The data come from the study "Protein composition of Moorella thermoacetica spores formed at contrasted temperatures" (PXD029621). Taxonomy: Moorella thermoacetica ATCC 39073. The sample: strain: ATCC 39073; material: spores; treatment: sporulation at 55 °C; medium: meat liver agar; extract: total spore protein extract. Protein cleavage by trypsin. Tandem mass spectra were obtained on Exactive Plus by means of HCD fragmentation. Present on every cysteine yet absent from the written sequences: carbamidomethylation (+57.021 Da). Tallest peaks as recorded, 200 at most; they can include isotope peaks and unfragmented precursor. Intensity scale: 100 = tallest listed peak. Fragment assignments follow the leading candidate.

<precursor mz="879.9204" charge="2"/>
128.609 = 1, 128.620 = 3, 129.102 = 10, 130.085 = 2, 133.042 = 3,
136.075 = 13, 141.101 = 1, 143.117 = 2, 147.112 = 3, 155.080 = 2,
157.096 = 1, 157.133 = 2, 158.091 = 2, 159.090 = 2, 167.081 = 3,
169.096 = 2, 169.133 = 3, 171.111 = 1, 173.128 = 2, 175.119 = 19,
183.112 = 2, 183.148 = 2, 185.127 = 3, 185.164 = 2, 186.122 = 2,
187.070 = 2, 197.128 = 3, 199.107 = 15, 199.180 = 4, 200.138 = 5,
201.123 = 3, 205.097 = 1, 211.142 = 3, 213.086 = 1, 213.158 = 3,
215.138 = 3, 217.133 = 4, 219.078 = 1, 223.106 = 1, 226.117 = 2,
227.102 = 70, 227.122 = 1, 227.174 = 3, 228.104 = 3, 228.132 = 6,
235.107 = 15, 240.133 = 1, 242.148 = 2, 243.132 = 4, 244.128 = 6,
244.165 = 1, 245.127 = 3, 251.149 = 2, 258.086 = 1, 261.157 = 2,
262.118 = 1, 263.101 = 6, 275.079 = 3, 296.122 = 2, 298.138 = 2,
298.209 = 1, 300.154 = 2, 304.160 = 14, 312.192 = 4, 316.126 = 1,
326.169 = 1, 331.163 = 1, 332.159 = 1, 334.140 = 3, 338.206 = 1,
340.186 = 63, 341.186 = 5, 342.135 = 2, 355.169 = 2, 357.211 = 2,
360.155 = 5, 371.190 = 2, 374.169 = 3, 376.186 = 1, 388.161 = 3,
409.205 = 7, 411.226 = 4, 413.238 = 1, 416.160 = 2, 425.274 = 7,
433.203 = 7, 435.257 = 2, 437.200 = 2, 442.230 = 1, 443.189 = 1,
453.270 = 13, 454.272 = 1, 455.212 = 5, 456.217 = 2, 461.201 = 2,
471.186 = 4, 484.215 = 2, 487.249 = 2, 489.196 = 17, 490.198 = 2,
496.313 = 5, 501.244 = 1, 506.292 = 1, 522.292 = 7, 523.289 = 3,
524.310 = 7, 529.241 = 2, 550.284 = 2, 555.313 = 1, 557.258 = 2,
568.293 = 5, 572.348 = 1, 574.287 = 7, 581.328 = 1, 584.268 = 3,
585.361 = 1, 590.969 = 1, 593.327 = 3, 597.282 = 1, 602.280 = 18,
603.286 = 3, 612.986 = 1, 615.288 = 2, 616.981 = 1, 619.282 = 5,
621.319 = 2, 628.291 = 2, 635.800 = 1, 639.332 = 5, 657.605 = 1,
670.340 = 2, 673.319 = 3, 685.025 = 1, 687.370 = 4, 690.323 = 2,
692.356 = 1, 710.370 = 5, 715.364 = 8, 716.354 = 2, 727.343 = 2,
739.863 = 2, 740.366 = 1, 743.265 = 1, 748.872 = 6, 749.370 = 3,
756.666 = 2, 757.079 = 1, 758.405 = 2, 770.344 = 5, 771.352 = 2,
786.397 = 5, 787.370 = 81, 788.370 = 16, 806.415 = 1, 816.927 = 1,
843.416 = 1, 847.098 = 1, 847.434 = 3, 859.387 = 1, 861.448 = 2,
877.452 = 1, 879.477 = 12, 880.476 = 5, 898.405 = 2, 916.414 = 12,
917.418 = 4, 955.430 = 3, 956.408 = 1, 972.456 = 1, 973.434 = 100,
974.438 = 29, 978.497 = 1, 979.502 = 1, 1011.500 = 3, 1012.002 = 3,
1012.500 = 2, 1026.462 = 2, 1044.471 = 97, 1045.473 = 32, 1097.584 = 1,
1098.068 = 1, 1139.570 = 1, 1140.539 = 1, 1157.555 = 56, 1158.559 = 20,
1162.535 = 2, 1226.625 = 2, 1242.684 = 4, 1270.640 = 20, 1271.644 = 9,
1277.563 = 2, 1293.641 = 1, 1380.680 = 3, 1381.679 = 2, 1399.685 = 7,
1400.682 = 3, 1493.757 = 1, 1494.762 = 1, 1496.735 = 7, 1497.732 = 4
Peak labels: 175.119 -> y1, 304.160 -> y2, 433.203 -> y3, 619.282 -> y4, 690.323 -> y5, 787.370 -> y6, 916.414 -> y7, 973.434 -> y8, 1044.471 -> y9, 1157.555 -> y10, 1270.640 -> y11, 1399.685 -> y12, 1496.735 -> y13, 748.872 -> y13++, 263.101 -> b2, 360.155 -> b3, 489.196 -> b4, 602.280 -> b5, 715.364 -> b6, 786.397 -> b7, 843.416 -> b8, 972.456 -> b9, 158.091 -> y1-NH3, 770.344 -> y6-NH3, 898.405 -> y7-H2O, 955.430 -> y8-H2O, 956.408 -> y8-NH3, 1026.462 -> y9-H2O, 739.863 -> y13-H2O++, 471.186 -> b4-H2O, 584.268 -> b5-H2O, 235.107 -> a2, 332.159 -> a3, 461.201 -> a4, 574.287 -> a5, 687.370 -> a6, 758.405 -> a7, 141.101 -> internal PA-CO, 157.133 -> internal LA-CO, 169.096 -> internal PA, 185.127 -> internal LA, 187.070 -> internal GE, 199.107 -> internal PE-CO, 199.180 -> internal LL-CO, 215.138 -> internal EL-CO, 217.133 -> internal FP-CO, 227.102 -> internal PE, 227.174 -> internal LL, 242.148 -> internal LAG, 243.132 -> internal EL, 245.127 -> internal FP, 298.138 -> internal EPA, 298.209 -> internal LLA, 316.126 -> internal WE, 340.186 -> internal PEL, 371.190 -> internal LAGE, 374.169 -> internal FPE, 453.270 -> internal PELL, 484.215 -> internal EPAW, 524.310 -> internal PELLA, 581.328 -> internal PELLAG, 159.090 -> imm W, 228.104 -> internal PE M+1, 341.186 -> internal PEL M+1, 454.272 -> internal PELL M+1, 490.198 -> b4 M+1, 603.286 -> b5 M+1, 740.366 -> y13-H2O++ M+1, 749.370 -> y13++ M+1, 771.352 -> y6-NH3 M+1, 788.370 -> y6 M+1, 917.418 -> y7 M+1, 974.438 -> y8 M+1, 1045.473 -> y9 M+1, 1158.559 -> y10 M+1, 1271.644 -> y11 M+1, 1400.682 -> y12 M+1, 1497.732 -> y13 M+1
Putative IDs:
1) DFPELLAGEPAWEER [99%]
PTMs: none; Calculated mass: 1757.8261 Da; Cleavages seen: 13 of 14; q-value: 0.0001; Residues the ladder does not order: D1-F2